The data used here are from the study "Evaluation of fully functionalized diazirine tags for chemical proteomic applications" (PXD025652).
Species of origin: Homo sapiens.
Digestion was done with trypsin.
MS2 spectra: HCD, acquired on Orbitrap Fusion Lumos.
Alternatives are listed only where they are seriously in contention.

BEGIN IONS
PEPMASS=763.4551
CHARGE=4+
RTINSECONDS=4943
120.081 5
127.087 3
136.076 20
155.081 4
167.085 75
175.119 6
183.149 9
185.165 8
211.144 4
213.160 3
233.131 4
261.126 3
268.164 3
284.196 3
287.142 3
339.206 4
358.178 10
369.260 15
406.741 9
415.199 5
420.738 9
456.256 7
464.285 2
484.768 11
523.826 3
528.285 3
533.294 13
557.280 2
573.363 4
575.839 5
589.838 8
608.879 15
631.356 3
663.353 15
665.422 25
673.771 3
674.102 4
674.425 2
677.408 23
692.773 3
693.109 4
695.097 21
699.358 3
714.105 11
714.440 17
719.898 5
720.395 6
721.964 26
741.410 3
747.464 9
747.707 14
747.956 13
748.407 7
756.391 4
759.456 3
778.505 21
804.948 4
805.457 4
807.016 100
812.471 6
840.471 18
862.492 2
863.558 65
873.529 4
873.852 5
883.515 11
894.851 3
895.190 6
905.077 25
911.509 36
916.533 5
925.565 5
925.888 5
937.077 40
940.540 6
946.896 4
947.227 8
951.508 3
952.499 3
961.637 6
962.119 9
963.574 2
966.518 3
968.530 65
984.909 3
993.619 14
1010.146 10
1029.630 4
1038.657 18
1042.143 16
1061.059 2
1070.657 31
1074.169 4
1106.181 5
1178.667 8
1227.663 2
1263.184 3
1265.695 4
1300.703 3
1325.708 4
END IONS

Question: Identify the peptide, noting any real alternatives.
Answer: VIRPPNYAGPLM[Oxidation]LGLLLAVIGGLVYLRR 99%

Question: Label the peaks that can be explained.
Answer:
| m/z | ion |
|---|---|
| 175.119 | y1 |
| 523.826 | y9++ |
| 573.363 | y10++ |
| 608.879 | y11++ |
| 665.422 | y12++ |
| 721.964 | y13++ |
| 778.505 | y14++ |
| 807.016 | y15++ |
| 863.558 | y16++ |
| 937.077 | y17++ |
| 993.619 | y18++ |
| 1042.143 | y19++ |
| 695.097 | y19+++ |
| 1070.657 | y20++ |
| 714.105 | y20+++ |
| 1106.181 | y21++ |
| 894.851 | y25+++ |
| 946.896 | y26+++ |
| 213.160 | b2 |
| 369.260 | b3 |
| 677.408 | b6 |
| 339.206 | b6++ |
| 840.471 | b7 |
| 420.738 | b7++ |
| 911.509 | b8 |
| 456.256 | b8++ |
| 968.530 | b9 |
| 484.768 | b9++ |
| 533.294 | b10++ |
| 1178.667 | b11 |
| 589.838 | b11++ |
| 1325.708 | b12 |
| 663.353 | b12++ |
| 719.898 | b13++ |
| 748.407 | b14++ |
| 804.948 | b15++ |
| 916.533 | y8-NH3 |
| 1029.630 | y9-NH3 |
| 905.077 | y17-CH4SO++ |
| 1010.146 | y19-CH4SO++ |
| 1038.657 | y20-CH4SO++ |
| 1074.169 | y21-CH4SO++ |
| 951.508 | b9-NH3 |
| 185.165 | a2 |
| 883.515 | a8 |
| 940.540 | a9 |
| 127.087 | int GP-CO |
| 155.081 | int GP |
| 183.149 | int PL-CO |
| 211.144 | int PL |
| 233.131 | int LM[Oxidation]-CO |
| 261.126 | int LM[Oxidation] |
| 268.164 | int GPL |
| 284.196 | int LGL |
| 358.178 | int PLM[Oxidation] |
| 415.199 | int GPLM[Oxidation] |
| 528.285 | int PLM[Oxidation]LG |
| 136.076 | imm(Y) |
| 714.440 | y20+++ M+1 |
| 720.395 | b13++ M+1 |
| 895.190 | y25+++ M+1 |
| 947.227 | y26+++ M+1 |